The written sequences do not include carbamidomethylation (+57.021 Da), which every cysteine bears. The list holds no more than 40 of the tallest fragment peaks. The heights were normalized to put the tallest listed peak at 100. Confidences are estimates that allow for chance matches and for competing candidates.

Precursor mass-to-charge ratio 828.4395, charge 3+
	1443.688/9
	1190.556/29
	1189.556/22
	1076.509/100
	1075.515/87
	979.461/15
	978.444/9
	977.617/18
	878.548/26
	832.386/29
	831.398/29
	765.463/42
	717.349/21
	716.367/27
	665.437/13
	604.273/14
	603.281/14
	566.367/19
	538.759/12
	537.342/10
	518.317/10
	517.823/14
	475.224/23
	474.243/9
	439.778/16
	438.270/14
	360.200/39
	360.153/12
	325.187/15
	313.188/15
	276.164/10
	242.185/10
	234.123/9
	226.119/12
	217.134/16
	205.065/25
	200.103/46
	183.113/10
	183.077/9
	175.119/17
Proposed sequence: AQIKPGAVLVGM(ox)LNPFDIENNAR, 0.99
Mods: oxidation on M12
Molecular formula: C109H179N31O33S
Explained intensity: 64%
From protein: NAD(P) transhydrogenase subunit alpha part 1 (pntAa, Q1LJ40)
Position in protein: 109-131
Taxon: Cupriavidus metallidurans
Observed mass: 2482.297 Da
Residues the ladder does not order: A1-Q2, K4-V8, M12-L13, P15-F16, N21-A22
Identified fragments:
175.119: y1
183.077: b2-NH3
200.103: b2
205.065: internal GM(ox)
226.119: internal PGA
242.185: internal IK
313.188: b3
325.187: b7-NH3 2+
360.153: internal PFD
360.200: y3
438.270: internal PGAVL
439.778: b9 2+
474.243: y4
517.823: b11 2+
537.342: internal PGAVLV
603.281: y5
716.367: y6
765.463: b8
831.398: y7
878.548: b9
977.617: b10
1075.515: y9
1189.556: y10
1190.556: y10 M+1

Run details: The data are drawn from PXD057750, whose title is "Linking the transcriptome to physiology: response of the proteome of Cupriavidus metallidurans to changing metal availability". Organism of origin: Cupriavidus metallidurans CH34. The sample: medium: Tris-buffered mineral salt medium with sodium gluconate. The protein sample was treated with trypsin for digestion. Instrument: Orbitrap Exploris 480, HCD.